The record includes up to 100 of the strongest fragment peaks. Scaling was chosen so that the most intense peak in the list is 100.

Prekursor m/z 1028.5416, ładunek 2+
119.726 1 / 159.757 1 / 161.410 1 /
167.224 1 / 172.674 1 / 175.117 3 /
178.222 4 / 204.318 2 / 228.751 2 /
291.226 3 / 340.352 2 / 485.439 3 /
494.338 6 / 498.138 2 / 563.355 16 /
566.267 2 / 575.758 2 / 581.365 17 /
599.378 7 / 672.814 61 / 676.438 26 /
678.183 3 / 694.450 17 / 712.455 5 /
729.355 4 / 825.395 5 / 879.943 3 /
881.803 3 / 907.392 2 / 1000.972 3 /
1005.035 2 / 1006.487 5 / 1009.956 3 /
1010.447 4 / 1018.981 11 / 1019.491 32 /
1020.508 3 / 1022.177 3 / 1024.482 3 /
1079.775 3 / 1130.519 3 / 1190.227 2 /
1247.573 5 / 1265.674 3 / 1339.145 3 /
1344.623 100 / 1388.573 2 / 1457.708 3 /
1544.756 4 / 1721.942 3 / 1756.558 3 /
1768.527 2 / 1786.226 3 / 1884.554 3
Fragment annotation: y(1) 175.117, y(10)++ 575.758, y(11) 1247.573, y(12) 1344.623, y(12)++ 672.814, y(13) 1457.708, y(13)++ 729.355, y(14) 1544.756, y(16)++ 879.943, b(6) 599.378, b(7) 712.455, b(17) 1721.942, b(5)-H2O 494.338, b(6)-H2O 581.365, b(7)-H2O 694.450
Putative IDs:
- ALLTISIPPGPNQGPHQC[+57.0215]R | 0.90
Modified residues: carbamidomethylation on C18; Chemical formula: C89H146N28O26S; Calculated monoisotopic mass: 2055.0684 Da; Share of listed intensity explained: 58%; Backbone bonds with an ion: 8 of 18; Precursor neutral mass: 2055.069 Da; Stretches of unproven order: A1-L3, T4-I5, G10-Q17

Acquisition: Recorded for this sample: run type: standard. For these spectra the fragmentation method was HCD. Sample: chemically synthesised peptides.